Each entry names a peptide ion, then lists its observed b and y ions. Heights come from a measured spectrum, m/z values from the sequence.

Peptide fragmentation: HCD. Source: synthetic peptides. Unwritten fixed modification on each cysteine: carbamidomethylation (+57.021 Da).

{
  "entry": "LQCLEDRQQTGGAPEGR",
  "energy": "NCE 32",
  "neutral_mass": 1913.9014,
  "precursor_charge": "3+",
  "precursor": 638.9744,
  "data": [[837.387, 999, "y15++"], [242.150, 271, "b2"], [757.371, 261, "y14++"], [700.829, 206, "y13++"], [636.308, 123, "y12++"], [643.316, 114, "y7"], [458.236, 94, "y4"], [744.363, 88, "y8"], [578.794, 79, "y11++"], [636.804, 77, "b10++"], [402.181, 65, "b3"], [232.140, 63, "y2"], [901.416, 62, "y16++"], [586.294, 40, "y6"], [361.183, 27, "y3"], [229.622, 25, "y4++"], [872.422, 20, "y9"], [529.273, 20, "y5"], [175.119, 19, "y1"], [1043.494, 15, "b8"], [1000.481, 12, "y10"], [515.265, 12, "b4"]]
}

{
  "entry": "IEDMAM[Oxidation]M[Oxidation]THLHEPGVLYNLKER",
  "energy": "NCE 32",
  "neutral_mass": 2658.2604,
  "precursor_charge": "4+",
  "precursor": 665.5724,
  "data": [[594.840, 999, "y10++"], [822.447, 621, "y6"], [1188.674, 592, "y10"], [243.134, 590, "b2"], [806.385, 511, "y20+++"], [659.383, 479, "y5"], [935.531, 424, "y7"], [358.161, 399, "b3"], [175.119, 335, "y1"], [724.363, 248, "y18+++"], [903.487, 244, "y15++"], [849.399, 156, "y21+++"], [411.727, 156, "y6++"], [432.257, 140, "y3"], [768.043, 126, "y19+++"], [545.341, 121, "y4"], [304.162, 117, "y2"], [852.963, 110, "y14++"], [862.876, 108, "b15++"], [1050.522, 102, "y17++"], [786.043, 97, "b20+++"], [727.891, 93, "y12++"], [651.672, 92, "y16+++"], [1317.716, 91, "y11"], [1091.621, 84, "y9"], [784.433, 81, "y13++"], [1086.040, 79, "y18++"], [468.269, 69, "y7++"]]
}

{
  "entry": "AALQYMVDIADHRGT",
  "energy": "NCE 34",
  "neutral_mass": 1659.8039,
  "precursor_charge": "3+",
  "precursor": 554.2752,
  "data": [[470.247, 999, "y4"], [884.422, 630, "y8"], [656.311, 580, "y6"], [983.490, 415, "y9"], [639.301, 396, "y11++"], [769.395, 379, "y7"], [585.274, 304, "y5"], [143.081, 298, "b2"], [1114.531, 266, "y10"], [492.249, 238, "y9++"], [557.769, 176, "y10++"], [442.715, 152, "y8++"], [120.066, 142, "y1"], [385.201, 136, "y7++"], [256.166, 130, "b3"], [1277.594, 125, "y11"], [333.188, 97, "y3"], [703.330, 80, "y12++"], [328.659, 79, "y6++"], [759.872, 65, "y13++"], [235.627, 46, "y4++"], [547.287, 36, "b5"], [384.224, 35, "b4"], [293.141, 32, "y5++"]]
}

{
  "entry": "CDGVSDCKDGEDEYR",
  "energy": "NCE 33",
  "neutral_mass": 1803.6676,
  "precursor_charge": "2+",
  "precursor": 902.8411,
  "data": [[333.086, 999, "b3"], [1373.527, 786, "y11"], [765.312, 762, "y13++"], [768.316, 587, "y6"], [883.343, 510, "y7"], [1171.468, 482, "y9"], [276.065, 453, "b2"], [338.182, 394, "y2"], [467.225, 380, "y3"], [1286.495, 340, "y10"], [687.267, 325, "y11++"], [586.238, 245, "y9++"], [432.155, 237, "b4"], [1011.438, 224, "y8"], [175.119, 214, "y1"], [582.252, 168, "y4"], [634.214, 143, "b6"], [1037.366, 122, "b9"], [822.826, 113, "y14++"], [519.187, 98, "b5"], [1338.457, 90, "b12"], [711.294, 86, "y5"]]
}

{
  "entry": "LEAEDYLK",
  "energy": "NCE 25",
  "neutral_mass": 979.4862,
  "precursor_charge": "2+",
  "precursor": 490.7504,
  "data": [[738.367, 999, "y6"], [243.134, 424, "b2"], [867.409, 302, "y7"], [667.330, 81, "y5"], [538.287, 46, "y4"], [423.260, 34, "y3"], [314.171, 32, "b3"], [147.113, 31, "y1"], [260.197, 23, "y2"], [721.304, 11, "b6"], [558.241, 5, "b5"], [369.687, 5, "y6++"], [834.388, 4, "b7"], [434.208, 4, "y7++"], [443.214, 4, "b4"]]
}

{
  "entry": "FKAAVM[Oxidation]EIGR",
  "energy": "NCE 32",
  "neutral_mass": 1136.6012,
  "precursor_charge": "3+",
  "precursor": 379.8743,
  "data": [[474.267, 999, "y4"], [232.140, 957, "y2"], [345.224, 847, "y3"], [175.119, 403, "y1"], [517.313, 301, "b5"], [621.302, 177, "y5"], [418.245, 149, "b4"], [276.171, 128, "b2"], [347.208, 69, "b3"], [495.774, 41, "y9++"], [791.408, 30, "y7"], [311.155, 30, "y5++"], [664.349, 27, "b6"], [720.371, 21, "y6"], [862.445, 17, "y8"], [332.678, 17, "b6++"], [173.116, 16, "y3++"], [360.689, 15, "y6++"], [793.391, 14, "b7"]]
}

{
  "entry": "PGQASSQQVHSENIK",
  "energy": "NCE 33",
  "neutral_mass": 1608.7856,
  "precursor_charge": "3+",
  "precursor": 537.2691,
  "data": [[756.874, 999, "y14++"], [727.373, 935, "y6"], [664.334, 832, "y12++"], [628.815, 715, "y11++"], [283.140, 700, "b3"], [590.314, 497, "y5"], [728.363, 444, "y13++"], [155.081, 443, "b2"], [147.113, 416, "y1"], [675.805, 374, "b13++"], [585.299, 341, "y10++"], [826.442, 316, "y7"], [354.177, 290, "b4"], [364.190, 273, "y6++"], [374.240, 156, "y3"], [784.358, 147, "b8"], [954.500, 145, "y8"], [656.300, 141, "b7"], [260.197, 132, "y2"], [503.282, 111, "y4"], [618.784, 106, "b12++"], [883.427, 104, "b9"], [441.209, 96, "b5"], [1256.623, 94, "y11"], [413.725, 78, "y7++"], [541.783, 74, "y9++"], [1327.660, 69, "y12"], [1169.591, 64, "y10"], [1082.559, 60, "y9"], [510.746, 60, "b10++"], [477.754, 57, "y8++"], [528.241, 56, "b6"], [732.347, 52, "b14++"]]
}

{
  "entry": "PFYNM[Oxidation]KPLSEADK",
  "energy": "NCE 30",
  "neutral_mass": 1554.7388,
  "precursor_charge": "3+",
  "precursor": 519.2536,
  "data": [[759.388, 999, "y7"], [656.316, 516, "y11++"], [729.850, 493, "y12++"], [245.128, 295, "b2"], [380.198, 269, "y7++"], [549.251, 250, "y5"], [147.113, 193, "y1"], [574.784, 156, "y10++"], [333.177, 124, "y3"], [662.336, 122, "y6"], [522.235, 104, "b4"], [262.140, 86, "y2"], [705.324, 80, "b12++"], [887.483, 80, "y8"], [669.270, 71, "b5"], [408.192, 68, "b3"], [517.763, 58, "y9++"], [647.810, 54, "b11++"], [797.365, 47, "b6"], [447.713, 33, "b7++"], [504.255, 28, "b8++"], [612.292, 23, "b10++"], [1034.519, 21, "y9"], [1148.562, 21, "y10"], [444.245, 14, "y8++"]]
}

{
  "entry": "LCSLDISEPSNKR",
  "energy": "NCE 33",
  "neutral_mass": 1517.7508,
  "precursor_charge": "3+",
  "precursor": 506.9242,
  "data": [[601.342, 999, "y5"], [817.416, 509, "y7"], [623.325, 384, "y11++"], [301.174, 310, "y5++"], [703.341, 281, "y12++"], [175.119, 255, "y1"], [730.384, 220, "y6"], [274.122, 211, "b2"], [523.267, 177, "y9++"], [1045.527, 163, "y9"], [589.265, 145, "b5"], [465.754, 136, "y8++"], [930.500, 111, "y8"], [504.289, 90, "y4"], [361.154, 66, "b3"], [579.809, 61, "y10++"]]
}

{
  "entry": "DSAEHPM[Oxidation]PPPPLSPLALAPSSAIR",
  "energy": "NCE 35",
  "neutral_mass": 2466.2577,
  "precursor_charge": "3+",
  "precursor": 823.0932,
  "data": [[630.357, 999, "y6"], [701.394, 602, "y7"], [814.478, 437, "y8"], [489.703, 377, "b9++"], [885.515, 363, "y9"], [538.229, 326, "b10++"], [784.293, 276, "b7"], [175.119, 180, "y1"], [1095.652, 170, "y11"], [441.177, 164, "b8++"], [735.340, 109, "b14++"], [586.756, 102, "b11++"], [686.814, 91, "b13++"], [540.205, 86, "b5"], [998.599, 82, "y10"], [1372.620, 59, "b13"], [392.650, 57, "b7++"], [548.330, 56, "y11++"], [1182.684, 52, "y12"], [315.682, 49, "y6++"], [881.346, 48, "b8"], [1285.588, 45, "b12"], [643.298, 41, "b12++"], [978.399, 28, "b9"], [637.258, 27, "b6"], [827.401, 23, "b16++"], [446.272, 23, "y4"], [533.304, 23, "y5"], [351.201, 22, "y7++"], [745.440, 20, "y15++"], [288.203, 19, "y2"], [359.240, 15, "y3"], [793.967, 14, "y16++"], [1392.821, 12, "y14"], [203.066, 8, "b2"]]
}